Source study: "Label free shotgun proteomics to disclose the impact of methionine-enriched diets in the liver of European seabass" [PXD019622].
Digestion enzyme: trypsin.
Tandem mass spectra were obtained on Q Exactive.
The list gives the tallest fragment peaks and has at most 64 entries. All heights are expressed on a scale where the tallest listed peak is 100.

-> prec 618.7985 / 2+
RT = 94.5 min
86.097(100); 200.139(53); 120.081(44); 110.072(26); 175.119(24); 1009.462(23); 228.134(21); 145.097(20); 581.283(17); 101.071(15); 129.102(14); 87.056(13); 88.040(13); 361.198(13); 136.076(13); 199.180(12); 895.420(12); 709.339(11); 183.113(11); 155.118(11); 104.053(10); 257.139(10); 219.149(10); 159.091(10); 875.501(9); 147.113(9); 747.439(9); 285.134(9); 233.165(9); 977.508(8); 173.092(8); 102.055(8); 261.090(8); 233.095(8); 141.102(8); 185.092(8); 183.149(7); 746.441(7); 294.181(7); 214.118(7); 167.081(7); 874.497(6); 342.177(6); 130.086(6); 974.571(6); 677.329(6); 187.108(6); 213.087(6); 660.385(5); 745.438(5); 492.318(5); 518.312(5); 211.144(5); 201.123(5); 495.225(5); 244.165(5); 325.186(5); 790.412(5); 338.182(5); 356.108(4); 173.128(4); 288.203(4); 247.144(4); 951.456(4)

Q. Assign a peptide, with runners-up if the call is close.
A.
#1 NINWQGWYR (99%)

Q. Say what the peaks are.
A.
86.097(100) [imm(L/I)]; 200.139(53) [a2]; 120.081(44) [unassigned]; 110.072(26) [unassigned]; 175.119(24) [y1]; 1009.462(23) [y7]; 228.134(21) [b2]; 145.097(20) [unassigned]; 581.283(17) [y4]; 101.071(15) [imm(Q)]; 129.102(14) [unassigned]; 87.056(13) [a1]; 88.040(13) [unassigned]; 361.198(13) [unassigned]; 136.076(13) [imm(Y)]; 199.180(12) [unassigned]; 895.420(12) [y6]; 709.339(11) [y5]; 183.113(11) [unassigned]; 155.118(11) [unassigned]; 104.053(10) [unassigned]; 257.139(10) [unassigned]; 219.149(10) [unassigned]; 159.091(10) [imm(W)]; 875.501(9) [unassigned]; 147.113(9) [unassigned]; 747.439(9) [unassigned]; 285.134(9) [unassigned]; 233.165(9) [unassigned]; 977.508(8) [unassigned]; 173.092(8) [unassigned]; 102.055(8) [unassigned]; 261.090(8) [unassigned]; 233.095(8) [unassigned]; 141.102(8) [unassigned]; 185.092(8) [unassigned]; 183.149(7) [unassigned]; 746.441(7) [unassigned]; 294.181(7) [unassigned]; 214.118(7) [unassigned]; 167.081(7) [unassigned]; 874.497(6) [unassigned]; 342.177(6) [b3]; 130.086(6) [unassigned]; 974.571(6) [unassigned]; 677.329(6) [unassigned]; 187.108(6) [unassigned]; 213.087(6) [unassigned]; 660.385(5) [unassigned]; 745.438(5) [unassigned]; 492.318(5) [unassigned]; 518.312(5) [unassigned]; 211.144(5) [unassigned]; 201.123(5) [unassigned]; 495.225(5) [unassigned]; 244.165(5) [unassigned]; 325.186(5) [unassigned]; 790.412(5) [unassigned]; 338.182(5) [y2]; 356.108(4) [unassigned]; 173.128(4) [unassigned]; 288.203(4) [unassigned]; 247.144(4) [unassigned]; 951.456(4) [unassigned]

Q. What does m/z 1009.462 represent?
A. The peak at m/z 1009.462 comes from y7, that is, the last 7 residues (NWQGWYR), charge 1+.

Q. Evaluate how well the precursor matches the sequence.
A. m/z (calc) = 618.7991; error = -0.9 ppm.

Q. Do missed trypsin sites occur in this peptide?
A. No site was missed.